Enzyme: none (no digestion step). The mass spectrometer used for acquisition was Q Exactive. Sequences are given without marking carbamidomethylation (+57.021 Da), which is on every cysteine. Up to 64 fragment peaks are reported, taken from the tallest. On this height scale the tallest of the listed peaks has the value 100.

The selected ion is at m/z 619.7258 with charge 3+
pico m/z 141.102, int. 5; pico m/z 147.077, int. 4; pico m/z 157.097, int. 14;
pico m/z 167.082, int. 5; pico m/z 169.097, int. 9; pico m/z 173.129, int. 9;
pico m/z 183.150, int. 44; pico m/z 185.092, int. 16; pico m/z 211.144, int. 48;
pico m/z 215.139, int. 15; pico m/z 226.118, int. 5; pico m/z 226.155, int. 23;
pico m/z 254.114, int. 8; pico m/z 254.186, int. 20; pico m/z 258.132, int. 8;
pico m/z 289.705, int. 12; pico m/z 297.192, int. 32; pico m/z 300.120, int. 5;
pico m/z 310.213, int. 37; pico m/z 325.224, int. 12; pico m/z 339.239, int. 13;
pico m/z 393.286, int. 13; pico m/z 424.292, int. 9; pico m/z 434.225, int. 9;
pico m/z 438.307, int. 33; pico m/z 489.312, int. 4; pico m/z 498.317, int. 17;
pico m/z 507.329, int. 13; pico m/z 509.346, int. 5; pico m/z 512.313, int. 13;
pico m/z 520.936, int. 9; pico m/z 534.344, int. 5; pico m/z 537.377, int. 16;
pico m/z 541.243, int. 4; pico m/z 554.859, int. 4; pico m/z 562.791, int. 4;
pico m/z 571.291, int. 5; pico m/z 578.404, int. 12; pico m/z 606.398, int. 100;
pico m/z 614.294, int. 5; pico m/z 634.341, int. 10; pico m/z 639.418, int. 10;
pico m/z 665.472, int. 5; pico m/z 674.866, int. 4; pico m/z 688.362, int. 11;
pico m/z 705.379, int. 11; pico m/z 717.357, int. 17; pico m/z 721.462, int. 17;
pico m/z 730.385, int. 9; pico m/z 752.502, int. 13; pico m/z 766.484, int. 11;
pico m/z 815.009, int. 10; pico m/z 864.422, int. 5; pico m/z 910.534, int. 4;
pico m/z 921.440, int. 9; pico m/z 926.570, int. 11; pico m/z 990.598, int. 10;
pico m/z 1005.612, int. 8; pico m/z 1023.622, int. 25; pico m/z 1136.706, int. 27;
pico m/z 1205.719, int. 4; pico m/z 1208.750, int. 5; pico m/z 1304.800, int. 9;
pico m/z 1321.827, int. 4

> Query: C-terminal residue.
Proline, i.e. P.

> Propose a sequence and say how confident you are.
IPKVVKSPSSLPAKPLVP
How sure: 0.99

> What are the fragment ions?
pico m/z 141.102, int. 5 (unknown); pico m/z 147.077, int. 4 (unknown); pico m/z 157.097, int. 14 (unknown);
pico m/z 167.082, int. 5 (unknown); pico m/z 169.097, int. 9 (unknown); pico m/z 173.129, int. 9 (unknown);
pico m/z 183.150, int. 44 (a2); pico m/z 185.092, int. 16 (unknown); pico m/z 211.144, int. 48 (b2);
pico m/z 215.139, int. 15 (y2); pico m/z 226.118, int. 5 (unknown); pico m/z 226.155, int. 23 (unknown);
pico m/z 254.114, int. 8 (unknown); pico m/z 254.186, int. 20 (unknown); pico m/z 258.132, int. 8 (unknown);
pico m/z 289.705, int. 12 (unknown); pico m/z 297.192, int. 32 (int. PAK); pico m/z 300.120, int. 5 (unknown);
pico m/z 310.213, int. 37 (y3-H2O); pico m/z 325.224, int. 12 (int. PKV); pico m/z 339.239, int. 13 (b3);
pico m/z 393.286, int. 13 (unknown); pico m/z 424.292, int. 9 (int. PKVV); pico m/z 434.225, int. 9 (unknown);
pico m/z 438.307, int. 33 (b4); pico m/z 489.312, int. 4 (unknown); pico m/z 498.317, int. 17 (unknown);
pico m/z 507.329, int. 13 (int. PAKPL); pico m/z 509.346, int. 5 (unknown); pico m/z 512.313, int. 13 (b10++);
pico m/z 520.936, int. 9 (unknown); pico m/z 534.344, int. 5 (unknown); pico m/z 537.377, int. 16 (b5);
pico m/z 541.243, int. 4 (unknown); pico m/z 554.859, int. 4 (unknown); pico m/z 562.791, int. 4 (unknown);
pico m/z 571.291, int. 5 (unknown); pico m/z 578.404, int. 12 (unknown); pico m/z 606.398, int. 100 (int. PAKPLV);
pico m/z 614.294, int. 5 (unknown); pico m/z 634.341, int. 10 (unknown); pico m/z 639.418, int. 10 (int. PKVVKS);
pico m/z 665.472, int. 5 (b6); pico m/z 674.866, int. 4 (unknown); pico m/z 688.362, int. 11 (unknown);
pico m/z 705.379, int. 11 (unknown); pico m/z 717.357, int. 17 (unknown); pico m/z 721.462, int. 17 (y7);
pico m/z 730.385, int. 9 (unknown); pico m/z 752.502, int. 13 (b7); pico m/z 766.484, int. 11 (unknown);
pico m/z 815.009, int. 10 (y16-H2O++); pico m/z 864.422, int. 5 (unknown); pico m/z 910.534, int. 4 (unknown);
pico m/z 921.440, int. 9 (unknown); pico m/z 926.570, int. 11 (unknown); pico m/z 990.598, int. 10 (y10-H2O);
pico m/z 1005.612, int. 8 (b10-H2O); pico m/z 1023.622, int. 25 (b10); pico m/z 1136.706, int. 27 (b11);
pico m/z 1205.719, int. 4 (unknown); pico m/z 1208.750, int. 5 (unknown); pico m/z 1304.800, int. 9 (b13);
pico m/z 1321.827, int. 4 (unknown)

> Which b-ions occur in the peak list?
b2, b3, b4, b5, b6, b7, b10, b11 and b13.